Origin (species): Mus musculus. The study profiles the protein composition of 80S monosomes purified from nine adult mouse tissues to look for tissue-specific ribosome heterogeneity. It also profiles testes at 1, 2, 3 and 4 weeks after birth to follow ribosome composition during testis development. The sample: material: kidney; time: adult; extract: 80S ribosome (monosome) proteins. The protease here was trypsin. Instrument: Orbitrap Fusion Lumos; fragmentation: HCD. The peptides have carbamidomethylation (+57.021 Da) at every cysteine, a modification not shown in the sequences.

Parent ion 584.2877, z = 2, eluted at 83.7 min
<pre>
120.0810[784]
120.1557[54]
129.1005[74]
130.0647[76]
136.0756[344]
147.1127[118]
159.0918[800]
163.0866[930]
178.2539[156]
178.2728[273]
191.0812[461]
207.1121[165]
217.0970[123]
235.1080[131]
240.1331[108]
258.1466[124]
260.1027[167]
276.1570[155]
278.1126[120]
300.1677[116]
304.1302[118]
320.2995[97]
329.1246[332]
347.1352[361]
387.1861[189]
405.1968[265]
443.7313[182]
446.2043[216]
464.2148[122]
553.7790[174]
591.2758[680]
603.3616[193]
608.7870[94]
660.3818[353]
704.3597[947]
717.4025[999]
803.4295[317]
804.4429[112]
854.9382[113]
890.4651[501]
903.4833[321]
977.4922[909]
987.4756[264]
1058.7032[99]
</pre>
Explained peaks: y(1) +K = 147.1127, y(2) +E = 276.1570, y(3) +E = 405.1968, y(4) +W = 591.2758, y(5) +L = 704.3597, y(6) +V = 803.4295, y(7) +S = 890.4651, y(8) +S = 977.4922, b(1) +(carb)-F = 191.0812, b(2) +S = 278.1126, b(4) +SV = 464.2148, y(1)-H2O = 129.1005, y(2)-H2O = 258.1466, y(3)-H2O = 387.1861, b(2)-H2O = 260.1027, b(3)-H2O = 347.1352, b(4)-H2O = 446.2043, a(1) = 163.0866, int(LW) = 300.1677, imm(F) = 120.0810, imm(W) = 159.0918
Best hit: (carb)-FSSVLWEEK [strong]
PTMs: carbamylation on the N-terminus; Calculated monoisotopic mass: 1166.5608 Da; Precursor error: +0.0 ppm; Share of listed intensity explained: 63%; Backbone bonds with an ion: 8 of 8; From protein: Dehydrogenase/reductase SDR family member 4 (Dhrs4, Q99LB2); Location: 220-228; Organism: Mus musculus; Order not shown by the fragments: none